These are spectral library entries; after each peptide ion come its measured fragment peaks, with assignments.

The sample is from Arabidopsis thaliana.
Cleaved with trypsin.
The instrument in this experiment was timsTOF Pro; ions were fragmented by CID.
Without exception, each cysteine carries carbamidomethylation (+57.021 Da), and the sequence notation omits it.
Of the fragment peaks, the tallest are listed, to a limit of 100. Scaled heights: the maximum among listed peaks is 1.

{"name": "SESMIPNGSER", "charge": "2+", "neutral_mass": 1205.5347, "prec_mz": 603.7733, "peaks": [[275.111, 0.021], [286.108, 0.067, "b3-18"], [303.103, 0.010], [304.126, 0.056], [304.174, 0.014], [315.182, 0.018], [330.659, 0.052], [331.142, 0.022], [359.168, 0.029], [377.163, 0.015], [383.124, 0.014], [407.179, 0.018], [416.190, 0.015], [417.146, 0.105, "b4-18"], [426.683, 0.022], [435.163, 0.120, "b4"], [435.183, 0.020], [437.128, 0.014], [437.217, 0.025], [439.266, 0.024], [447.181, 0.020], [448.214, 0.040, "y4"], [454.245, 0.010], [457.593, 0.038], [461.215, 0.023, "internal-ESMI"], [462.221, 0.036], [469.233, 0.012], [469.660, 0.028], [475.234, 0.023], [483.119, 0.014], [484.232, 0.033], [485.223, 0.013], [486.197, 0.040], [486.730, 0.014, "y9-18^2+"], [494.239, 0.017], [508.932, 0.029], [509.789, 0.025], [520.262, 0.046], [521.248, 0.047], [530.242, 0.081, "b5-18"], [533.261, 0.015], [545.323, 0.025], [548.221, 0.012], [549.297, 0.025], [554.758, 0.013], [562.265, 0.018, "y5"], [562.280, 0.021], [563.263, 0.024], [573.221, 0.017], [576.333, 0.017], [578.288, 0.015], [582.280, 0.020], [589.291, 0.023], [590.294, 0.025], [594.715, 0.011], [595.300, 0.026], [606.283, 0.020], [608.315, 0.011], [608.848, 0.011], [614.329, 0.023], [641.310, 0.030, "y6-18"], [643.322, 0.017], [659.322, 1.000, "y6"], [659.362, 0.026], [660.360, 0.061], [692.320, 0.013], [692.341, 0.011], [705.903, 0.030], [712.368, 0.016], [715.280, 0.017], [720.385, 0.017], [727.378, 0.017], [733.390, 0.012], [754.421, 0.013], [755.387, 0.030, "y7-17"], [756.295, 0.017], [772.409, 0.119, "y7"], [772.438, 0.014], [773.432, 0.023], [782.406, 0.024], [821.364, 0.019], [821.387, 0.011], [846.323, 0.014], [853.452, 0.015], [864.419, 0.027], [864.442, 0.016], [865.344, 0.018], [903.449, 0.105, "y8"], [904.440, 0.011], [920.485, 0.021], [990.464, 0.052, "y9"], [990.501, 0.020], [994.405, 0.020], [1007.450, 0.019], [1009.514, 0.019], [1206.548, 0.087]]}
Match confidence: 0.99

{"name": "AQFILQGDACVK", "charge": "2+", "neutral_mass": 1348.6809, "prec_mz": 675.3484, "peaks": [[233.163, 0.092], [248.137, 0.033], [260.107, 0.033, "internal-CV"], [261.168, 0.084], [302.149, 0.048], [328.173, 0.030], [332.207, 0.031], [342.212, 0.031], [344.203, 0.045], [347.176, 0.814, "b3"], [355.129, 0.038], [372.159, 0.035], [373.202, 0.035], [375.253, 0.032], [389.222, 0.062, "internal-QFI"], [393.292, 0.027], [397.174, 0.027], [405.130, 0.029], [406.218, 0.262, "y3"], [412.222, 0.034], [416.244, 0.049], [424.144, 0.036], [425.226, 0.051], [427.304, 0.027], [432.272, 0.106], [433.253, 0.029], [445.728, 0.062, "y8^2+"], [446.247, 0.035], [460.261, 0.323, "b4"], [467.235, 0.037], [475.241, 0.028], [477.252, 0.224, "y4"], [482.330, 0.035], [484.324, 0.031], [485.289, 0.039], [487.168, 0.045], [495.232, 0.033], [502.265, 0.072, "y9^2+"], [502.315, 0.077], [503.234, 0.049], [517.219, 0.027], [522.223, 0.035], [524.280, 0.044], [528.326, 0.055], [532.200, 0.041], [532.227, 0.034], [535.292, 0.034], [539.288, 0.031], [546.344, 0.037], [565.264, 0.034], [573.345, 0.146, "b5"], [574.374, 0.054], [575.258, 0.038, "y5-17"], [575.818, 0.029], [576.806, 0.028], [579.798, 0.051], [587.811, 0.046], [592.281, 0.101, "y5"], [603.258, 0.027], [613.254, 0.051], [617.330, 0.032], [630.798, 0.037], [630.823, 0.142, "y11-18^2+"], [645.288, 0.030], [646.280, 0.035], [649.306, 0.775, "y6"], [649.839, 0.046], [650.266, 0.054], [654.359, 0.028], [665.761, 0.034], [667.849, 0.029], [668.346, 0.047], [684.379, 0.030, "b6-17"], [701.599, 0.029], [716.343, 0.052], [758.366, 0.051], [759.326, 0.041], [759.361, 0.203, "y7-18"], [760.339, 0.290, "y7-17"], [777.364, 0.693, "y7"], [778.385, 0.140], [794.040, 0.047], [803.430, 0.033], [855.419, 0.103], [857.416, 0.034], [873.440, 0.030, "b8"], [890.454, 1.000, "y8"], [892.443, 0.038], [961.527, 0.032], [1003.500, 0.030], [1003.533, 0.561, "y9"], [1003.573, 0.078], [1029.462, 0.031], [1031.553, 0.028], [1096.583, 0.036], [1134.589, 0.028], [1150.614, 0.330, "y10"], [1152.619, 0.057], [1347.767, 0.143], [2523.277, 0.083]]}
Match confidence: 0.99

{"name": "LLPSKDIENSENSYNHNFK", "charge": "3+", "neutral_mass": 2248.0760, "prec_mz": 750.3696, "peaks": [[199.190, 0.020], [199.199, 0.012], [233.094, 0.016], [271.146, 0.013], [274.134, 0.013], [363.148, 0.012], [399.572, 0.013], [402.177, 0.016], [403.207, 0.023], [404.698, 0.016], [413.223, 0.012], [431.152, 0.019], [477.158, 0.014], [482.298, 0.014], [485.171, 0.020], [491.741, 0.016], [511.196, 0.023], [512.749, 0.017], [514.690, 0.017], [517.210, 0.016], [524.735, 0.028], [540.189, 0.013], [541.312, 0.017], [541.330, 0.016], [545.291, 0.024, "y4"], [556.245, 0.014], [569.317, 0.013], [593.266, 0.022], [594.788, 0.013], [595.250, 0.016], [597.780, 0.013], [620.785, 0.013], [625.267, 0.012], [628.812, 0.020], [634.286, 0.024], [639.351, 0.018], [640.291, 0.021], [648.366, 0.018], [650.224, 0.017], [655.705, 0.018], [659.328, 0.027, "y5"], [667.262, 0.028], [670.352, 0.013, "internal-PSKDIE"], [674.051, 0.013], [674.778, 0.013], [676.355, 0.026], [677.306, 0.017, "y11^2+"], [679.847, 0.018], [681.871, 0.013], [683.274, 0.014], [694.768, 0.017], [694.856, 0.014], [698.854, 0.014], [699.404, 0.015], [701.837, 0.028], [708.662, 0.021], [714.337, 0.019], [715.387, 0.015], [718.825, 0.014], [720.323, 0.030], [721.293, 0.017], [727.811, 0.018], [728.000, 0.016], [734.376, 0.027], [738.381, 0.014], [741.320, 0.016], [742.346, 0.019], [752.367, 0.073], [753.213, 0.018], [763.381, 0.012], [780.434, 0.013], [789.413, 0.016], [798.358, 0.014, "y13^2+"], [799.373, 0.016], [816.448, 0.018], [820.859, 0.013], [822.399, 0.052, "y6"], [858.924, 0.013], [860.476, 0.013], [870.390, 0.013], [889.365, 0.014], [911.199, 0.037], [919.940, 0.017, "y15^2+"], [963.460, 0.014, "y16^2+"], [964.456, 0.015], [964.570, 0.014], [973.963, 0.020], [991.526, 0.013], [1001.538, 0.012], [1002.982, 0.027, "y17-18^2+"], [1003.465, 0.085, "y17-17^2+"], [1004.486, 0.015], [1012.030, 0.012], [1012.606, 0.018], [1013.749, 0.026], [1023.475, 0.015, "y8"], [1710.751, 0.062, "y14"], [2022.946, 1.000, "y17"], [2136.041, 0.097, "y18"], [2249.111, 0.216, "prec"]]}
Match confidence: 0.99